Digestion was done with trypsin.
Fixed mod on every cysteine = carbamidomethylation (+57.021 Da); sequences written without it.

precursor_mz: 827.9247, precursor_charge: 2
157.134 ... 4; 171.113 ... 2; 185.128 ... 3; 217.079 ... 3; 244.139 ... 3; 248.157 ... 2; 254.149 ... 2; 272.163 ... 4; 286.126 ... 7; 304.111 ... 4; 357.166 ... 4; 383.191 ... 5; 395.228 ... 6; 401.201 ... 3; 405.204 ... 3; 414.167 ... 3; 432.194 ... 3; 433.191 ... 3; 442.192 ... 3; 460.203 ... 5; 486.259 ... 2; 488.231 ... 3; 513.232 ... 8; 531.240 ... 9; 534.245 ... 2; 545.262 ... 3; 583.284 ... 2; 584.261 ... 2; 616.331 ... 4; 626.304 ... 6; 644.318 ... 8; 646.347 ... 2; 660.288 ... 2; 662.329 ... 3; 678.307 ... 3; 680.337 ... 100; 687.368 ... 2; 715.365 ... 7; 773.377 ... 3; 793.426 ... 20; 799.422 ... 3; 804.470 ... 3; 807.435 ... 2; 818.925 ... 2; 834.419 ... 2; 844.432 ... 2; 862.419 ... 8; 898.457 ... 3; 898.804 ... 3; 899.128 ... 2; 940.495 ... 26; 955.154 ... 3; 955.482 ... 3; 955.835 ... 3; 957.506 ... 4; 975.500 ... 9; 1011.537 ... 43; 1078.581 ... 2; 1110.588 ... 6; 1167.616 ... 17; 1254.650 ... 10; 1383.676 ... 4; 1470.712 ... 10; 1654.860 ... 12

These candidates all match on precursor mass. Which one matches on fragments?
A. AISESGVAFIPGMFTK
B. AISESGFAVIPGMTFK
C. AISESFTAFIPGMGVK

A

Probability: 0.99
Assigned peaks:
248.157 → y(2)
395.228 → y(3)
583.284 → y(5)
680.337 → y(6)
793.426 → y(7)
940.495 → y(8)
1011.537 → y(9)
1110.588 → y(10)
1167.616 → y(11)
1254.650 → y(12)
1383.676 → y(13)
1470.712 → y(14)
185.128 → b(2)
272.163 → b(3)
401.201 → b(4)
488.231 → b(5)
545.262 → b(6)
644.318 → b(7)
715.365 → b(8)
862.419 → b(9)
975.500 → b(10)
662.329 → y(6)-18
254.149 → b(3)-18
383.191 → b(4)-18
626.304 → b(7)-18
844.432 → b(9)-18
957.506 → b(10)-18
157.134 → a(2)
818.925 → prec-18^2
171.113 → int(VA)
217.079 → int(SE)
304.111 → int(SES)
433.191 → int(PGMF)